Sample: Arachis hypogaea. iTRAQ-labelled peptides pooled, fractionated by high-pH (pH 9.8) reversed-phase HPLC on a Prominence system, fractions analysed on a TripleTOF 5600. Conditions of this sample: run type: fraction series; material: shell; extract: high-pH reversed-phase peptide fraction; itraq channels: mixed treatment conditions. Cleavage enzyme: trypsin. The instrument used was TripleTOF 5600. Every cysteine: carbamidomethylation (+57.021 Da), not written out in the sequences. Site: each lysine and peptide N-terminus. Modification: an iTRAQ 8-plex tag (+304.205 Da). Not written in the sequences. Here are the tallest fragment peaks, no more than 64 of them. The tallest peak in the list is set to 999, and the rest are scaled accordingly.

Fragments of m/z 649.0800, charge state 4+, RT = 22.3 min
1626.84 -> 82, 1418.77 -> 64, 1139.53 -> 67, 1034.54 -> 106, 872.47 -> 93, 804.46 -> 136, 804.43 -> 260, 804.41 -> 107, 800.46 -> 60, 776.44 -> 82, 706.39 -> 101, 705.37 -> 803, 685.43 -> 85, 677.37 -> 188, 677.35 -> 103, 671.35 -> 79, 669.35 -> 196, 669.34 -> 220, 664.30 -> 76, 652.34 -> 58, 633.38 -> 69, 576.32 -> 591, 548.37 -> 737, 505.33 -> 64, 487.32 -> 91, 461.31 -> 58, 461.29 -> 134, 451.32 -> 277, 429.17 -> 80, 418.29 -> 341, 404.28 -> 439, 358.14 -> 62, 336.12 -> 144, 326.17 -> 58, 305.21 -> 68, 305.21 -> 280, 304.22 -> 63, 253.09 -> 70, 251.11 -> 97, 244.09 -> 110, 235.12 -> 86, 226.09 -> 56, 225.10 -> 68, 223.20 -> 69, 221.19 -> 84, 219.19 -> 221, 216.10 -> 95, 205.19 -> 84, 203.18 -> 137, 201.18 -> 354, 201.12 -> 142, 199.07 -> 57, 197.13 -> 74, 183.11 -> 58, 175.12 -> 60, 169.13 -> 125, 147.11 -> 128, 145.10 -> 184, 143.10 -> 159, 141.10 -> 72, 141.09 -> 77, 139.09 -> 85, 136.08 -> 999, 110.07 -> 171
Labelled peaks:
m/z 136.08: Imm-Y
m/z 705.37: b4+
m/z 548.37: y2+
m/z 576.32: b3+
m/z 404.28: b1+
m/z 451.32: y1+
m/z 804.43: b5+
m/z 677.37: a4+
m/z 110.07: Imm-H
m/z 336.12: int(YGD)
m/z 461.29: b2+
m/z 244.09: int(NE)
m/z 216.10: int(NE-CO)
m/z 235.12: int(HP)
m/z 685.43: y3+
m/z 1626.84: y12+
m/z 776.44: a5+
m/z 671.35: y9++
m/z 253.09: int(DH)
m/z 225.10: int(DH-CO)
m/z 305.21: whole tag
m/z 1139.53: b8+
m/z 358.14: int(NEN)
m/z 800.46: y4+
Match: VGDEVYGDINENALDHPK
Certainty: near certain
PTMs: only the fixed ones
Formula: C99[13C]14H177N29[15N]2O38
Precursor mass error: -14.3 ppm
Matched intensity: 55%
Source protein: Enoyl reductase (ER) domain-containing protein (Ahy_B06g085054, A0A444YTE4)
Residues: 92-109